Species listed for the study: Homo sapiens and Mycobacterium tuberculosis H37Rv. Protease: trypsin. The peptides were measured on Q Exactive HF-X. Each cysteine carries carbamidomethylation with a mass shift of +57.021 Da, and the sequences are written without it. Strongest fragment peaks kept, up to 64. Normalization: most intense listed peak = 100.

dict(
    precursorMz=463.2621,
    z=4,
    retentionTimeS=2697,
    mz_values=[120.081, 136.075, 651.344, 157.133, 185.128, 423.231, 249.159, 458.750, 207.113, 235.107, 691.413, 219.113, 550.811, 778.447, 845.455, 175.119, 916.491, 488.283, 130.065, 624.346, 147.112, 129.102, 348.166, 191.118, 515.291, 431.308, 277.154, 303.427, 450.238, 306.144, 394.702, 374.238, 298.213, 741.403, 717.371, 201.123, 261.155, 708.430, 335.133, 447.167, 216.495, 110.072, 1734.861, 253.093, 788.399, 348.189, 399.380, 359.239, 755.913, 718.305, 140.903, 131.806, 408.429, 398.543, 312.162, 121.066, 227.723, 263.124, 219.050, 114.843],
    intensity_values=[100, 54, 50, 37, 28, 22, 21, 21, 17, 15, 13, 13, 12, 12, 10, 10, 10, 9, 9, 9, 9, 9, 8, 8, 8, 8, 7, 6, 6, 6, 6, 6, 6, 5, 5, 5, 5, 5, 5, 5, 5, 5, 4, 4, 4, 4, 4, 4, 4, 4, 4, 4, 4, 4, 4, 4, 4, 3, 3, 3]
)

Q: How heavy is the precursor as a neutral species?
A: 1849.019 Da [(m/z − 1.00728) × 4].

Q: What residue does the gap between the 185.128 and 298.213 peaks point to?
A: The residue mass of leucine or isoleucine (L/I) is 113.084, which matches the gap of 113.085.

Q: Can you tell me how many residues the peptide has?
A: A total of 17 residues.

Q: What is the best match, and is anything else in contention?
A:
1. ALLAYAFALAGNQDKRK, very strong, 99%

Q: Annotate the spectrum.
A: 120.081 immonium F; 129.102 y1-H2O; 136.075 immonium Y; 147.112 y1; 157.133 a2; 185.128 b2; 191.118 internal AF-CO; 207.113 internal AY-CO; 219.113 internal AF; 235.107 internal AY; 298.213 b3; 306.144 internal AYA; 348.189 internal LAY; 423.231 y7++; 431.308 y3; 450.238 y8-NH3++; 458.750 y8++; 515.291 y9++; 550.811 y10++; 624.346 y11++; 651.344 y12-NH3++; 741.403 y13++; 845.455 y7; 916.491 y8

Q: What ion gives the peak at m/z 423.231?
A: Identity of m/z 423.231: y7++ - the last 7 residues (GNQDKRK), charge 2+.

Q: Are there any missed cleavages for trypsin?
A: The chain stayed uncut after K15 and R16, which makes 2.